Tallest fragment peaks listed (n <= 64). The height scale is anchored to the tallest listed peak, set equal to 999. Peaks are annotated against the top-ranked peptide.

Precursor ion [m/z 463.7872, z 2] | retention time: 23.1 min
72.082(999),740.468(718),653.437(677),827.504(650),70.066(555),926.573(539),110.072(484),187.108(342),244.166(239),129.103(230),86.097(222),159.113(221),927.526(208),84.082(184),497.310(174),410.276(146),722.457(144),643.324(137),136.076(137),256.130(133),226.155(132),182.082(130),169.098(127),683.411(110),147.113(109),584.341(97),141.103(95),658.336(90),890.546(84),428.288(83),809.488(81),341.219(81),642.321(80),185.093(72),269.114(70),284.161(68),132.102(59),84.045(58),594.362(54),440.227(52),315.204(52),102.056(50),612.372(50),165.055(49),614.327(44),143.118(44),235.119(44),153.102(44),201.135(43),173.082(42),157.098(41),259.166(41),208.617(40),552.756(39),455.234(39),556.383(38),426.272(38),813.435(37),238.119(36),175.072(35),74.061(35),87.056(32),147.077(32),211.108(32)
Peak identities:
y1: 147.113
y2: 244.166
y3: 315.204
y4: 428.288
y5: 556.383
y6: 653.437
y7: 740.468
y8: 827.504
b2: 187.108
b6: 612.372
b7: 683.411
y1-H2O: 129.103
y2-H2O: 226.155
y4-H2O: 410.276
y7-H2O: 722.457
y8-H2O: 809.488
b2-H2O: 169.098
b3-H2O: 256.130
b6-H2O: 594.362
a2: 159.113
p: 926.573
SS-CO internal: 147.077
SP-CO internal: 157.098
SS internal: 175.072
SP internal: 185.093
SPKL internal: 426.272
imm(P): 70.066
imm(V): 72.082
imm(K-NH3): 84.082
imm(L/I): 86.097
Possible identities:
  VSSPKLAPK [very strong, 99%]
Monoisotopic mass: 925.5597 Da; Precursor error: +0.2 ppm; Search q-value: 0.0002; Observed mass: 925.560 Da; Residues whose order the peaks leave open: none

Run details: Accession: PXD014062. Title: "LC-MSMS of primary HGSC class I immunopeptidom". The sample was sourced from Homo sapiens. Survey of the MHC class I immunopeptidome of primary high-grade serous ovarian cancer tumors to find tumor-specific antigens, including those from non-exonic and aberrantly expressed sequences. Each tumor was analysed separately, with some tumors injected twice; there are no treatment or control groups. Conditions of this sample: material: ovarian tumor tissue; clinical group: high-grade serous ovarian carcinoma; extract: MHC class I immunoprecipitated peptides (W6/32). Digestion protocol: none (no protease). Run on Q Exactive HF.